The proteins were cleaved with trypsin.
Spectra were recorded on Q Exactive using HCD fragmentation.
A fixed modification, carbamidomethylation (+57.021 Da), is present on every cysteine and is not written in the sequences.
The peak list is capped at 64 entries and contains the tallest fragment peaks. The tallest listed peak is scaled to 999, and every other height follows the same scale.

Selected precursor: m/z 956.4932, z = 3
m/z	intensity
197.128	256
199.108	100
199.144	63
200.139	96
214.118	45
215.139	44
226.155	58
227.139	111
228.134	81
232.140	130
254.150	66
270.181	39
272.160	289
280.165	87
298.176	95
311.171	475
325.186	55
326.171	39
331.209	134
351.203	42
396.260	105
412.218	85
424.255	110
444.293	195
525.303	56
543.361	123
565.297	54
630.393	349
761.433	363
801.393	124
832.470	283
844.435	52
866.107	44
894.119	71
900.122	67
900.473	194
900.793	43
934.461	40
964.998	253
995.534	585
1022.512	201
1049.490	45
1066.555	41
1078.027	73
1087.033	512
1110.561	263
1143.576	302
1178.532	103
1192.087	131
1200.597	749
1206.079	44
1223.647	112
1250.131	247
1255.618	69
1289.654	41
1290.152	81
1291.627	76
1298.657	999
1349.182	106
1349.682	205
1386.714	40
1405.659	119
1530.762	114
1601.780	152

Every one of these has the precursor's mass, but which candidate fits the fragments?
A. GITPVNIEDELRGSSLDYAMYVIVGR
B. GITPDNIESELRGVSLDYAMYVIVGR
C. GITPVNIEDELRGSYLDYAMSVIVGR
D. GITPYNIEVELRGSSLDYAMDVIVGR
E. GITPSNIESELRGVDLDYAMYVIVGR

Candidate C.

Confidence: very strong, 99%
Peaks accounted for: 1298.66 [y23(2+)], 1200.60 [y21(2+)], 995.53 [y9], 1087.03 [y19(2+)], 311.17 [int. PVN], 761.43 [y7], 630.39 [y6], 1143.58 [y20(2+)], 272.16 [b3], 832.47 [y8], 1110.56 [y10], 197.13 [int. PV], 965.00 [y17(2+)], 1250.13 [y22(2+)], 1349.68 [y24(2+) isotope], 1022.51 [y18(2+)], 444.29 [y4], 900.47 [y16(2+)], 331.21 [y3], 1192.09 [y21-NH3(2+)], 232.14 [y2], 543.36 [y5], 1530.76 [y14], 1223.65 [y11], 424.26 [int. PVNI], 1349.18 [y24(2+)], 199.11 [int. TP], 200.14 [int. NI-CO], 298.18 [int. TPV], 280.17 [int. TPV-H2O], 412.22 [int. TPVN], 228.13 [int. NI], 1290.15 [y23-NH3(2+)], 1078.03 [y19-H2O(2+)], 254.15 [b3-H2O], 565.30 [b6-NH3], 214.12 [int. VN], 866.11 [y23(3+)], 215.14 [int. IT], 351.20 [b4-H2O], 1289.65 [y23-H2O(2+)], 1386.71 [y12], 270.18 [int. IVG]